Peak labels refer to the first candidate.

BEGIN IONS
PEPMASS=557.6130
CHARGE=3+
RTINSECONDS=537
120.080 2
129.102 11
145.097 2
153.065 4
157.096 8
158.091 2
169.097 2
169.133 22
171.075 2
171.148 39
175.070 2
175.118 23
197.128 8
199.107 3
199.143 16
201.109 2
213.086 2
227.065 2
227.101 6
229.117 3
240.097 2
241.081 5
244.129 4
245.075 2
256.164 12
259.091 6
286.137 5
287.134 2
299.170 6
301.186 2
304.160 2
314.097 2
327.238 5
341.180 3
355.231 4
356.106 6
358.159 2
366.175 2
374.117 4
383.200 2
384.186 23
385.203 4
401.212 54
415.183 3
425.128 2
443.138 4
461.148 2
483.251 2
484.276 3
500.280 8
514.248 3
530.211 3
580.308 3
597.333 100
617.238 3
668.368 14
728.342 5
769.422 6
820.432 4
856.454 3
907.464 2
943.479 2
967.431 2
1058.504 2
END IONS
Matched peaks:
m/z 597.333: y5
m/z 401.212: y3
m/z 171.148: a2
m/z 175.118: y1
m/z 384.186: y3-17
m/z 169.133: int(PV-28)
m/z 199.143: b2
m/z 668.368: y6
m/z 256.164: b3
m/z 129.102: int(VG-28)
m/z 197.128: int(PV)
m/z 157.096: int(VG)
m/z 500.280: y4
m/z 356.106: int(EED-18)
m/z 259.091: int(EE)
m/z 769.422: y7
m/z 299.170: y5^2+
m/z 227.101: int(PE)
m/z 286.137: int(GVE)
m/z 327.238: a4
m/z 241.081: int(EE-18)
m/z 728.342: b7
m/z 374.117: int(EED)
m/z 355.231: b4
m/z 484.276: b5
m/z 415.183: int(GVEE)
m/z 856.454: y8
m/z 229.117: int(VE)
m/z 580.308: y5-17
m/z 199.107: int(PE-28)
m/z 169.097: int(AP)
m/z 943.479: y9
m/z 201.109: y3^2+
m/z 461.148: int(EEDS)
m/z 304.160: y2
m/z 383.200: y3-18
m/z 245.075: int(ED)
m/z 175.070: int(SS)
m/z 483.251: y4-17
m/z 1058.504: y10
m/z 287.134: y2-17
m/z 158.091: y1-17
m/z 227.065: int(ED-18)
m/z 358.159: int(VEE)
First choice: VVGVEEDSSTAPVPER
Confidence: very strong, 99%
Modified residues: none
Bonds covered: 14 of 15
Order taken from the database: none

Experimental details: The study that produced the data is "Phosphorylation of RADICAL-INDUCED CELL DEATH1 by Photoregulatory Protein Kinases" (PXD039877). This one is from Arabidopsis thaliana. The study asks which kinases phosphorylate the plant transcriptional co-regulator RCD1 and where. Recombinant GST-RCD1 was phosphorylated in vitro by each of four photoregulatory protein kinases (PPK1-4) or left without kinase, and phosphopeptides were mapped by LC-MS/MS; an in vivo immunoprecipitate of RCD1 from Arabidopsis was also analysed. Recorded for this sample: material: recombinant GST-RCD1 protein; treatment: in vitro kinase assay with GST-PPK2; extract: TiO2 phosphopeptide enrichment. Digest: trypsin. Instrument and fragmentation method: Q Exactive HF, HCD.